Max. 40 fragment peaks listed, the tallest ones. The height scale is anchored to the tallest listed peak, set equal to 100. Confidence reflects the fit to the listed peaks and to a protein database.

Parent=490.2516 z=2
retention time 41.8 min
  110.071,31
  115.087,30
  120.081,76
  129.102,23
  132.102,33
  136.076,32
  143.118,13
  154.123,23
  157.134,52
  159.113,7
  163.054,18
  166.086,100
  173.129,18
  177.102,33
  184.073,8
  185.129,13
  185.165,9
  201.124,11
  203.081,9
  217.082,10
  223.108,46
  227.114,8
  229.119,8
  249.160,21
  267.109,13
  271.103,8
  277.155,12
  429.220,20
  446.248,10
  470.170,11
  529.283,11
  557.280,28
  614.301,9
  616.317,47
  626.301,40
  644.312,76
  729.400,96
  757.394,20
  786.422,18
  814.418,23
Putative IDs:
#1 SRNAQSLGF (prob. 99%)
Mods: none
Elemental formula: C41H66N14O14
Monoisotopic mass: 978.4883 Da
Explained intensity: 59%
Cleavages seen: 5 of 8
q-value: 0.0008
Source protein: Protein diaphanous homolog 2 (DIAPH2, O60879)
Residues the ladder does not order: S1-A4
Peak assignments:
  110.071,31 "?"
  115.087,30 "?"
  120.081,76 "imm F"
  129.102,23 "?"
  132.102,33 "?"
  136.076,32 "?"
  143.118,13 "?"
  154.123,23 "?"
  157.134,52 "?"
  159.113,7 "?"
  163.054,18 "?"
  166.086,100 "y1"
  173.129,18 "internal SL-CO"
  177.102,33 "?"
  184.073,8 "?"
  185.129,13 "?"
  185.165,9 "?"
  201.124,11 "internal SL"
  203.081,9 "?"
  217.082,10 "?"
  223.108,46 "y2"
  227.114,8 "b2-NH3"
  229.119,8 "?"
  249.160,21 "?"
  267.109,13 "?"
  271.103,8 "?"
  277.155,12 "?"
  429.220,20 "b4"
  446.248,10 "?"
  470.170,11 "?"
  529.283,11 "a5"
  557.280,28 "b5"
  614.301,9 "?"
  616.317,47 "a6"
  626.301,40 "b6-H2O"
  644.312,76 "b6"
  729.400,96 "a7"
  757.394,20 "b7"
  786.422,18 "a8"
  814.418,23 "b8"

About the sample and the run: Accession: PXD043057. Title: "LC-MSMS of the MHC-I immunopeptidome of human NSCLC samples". The sample originates from Homo sapiens. No protease was used to prepare these peptides. The instrument was orbitrap.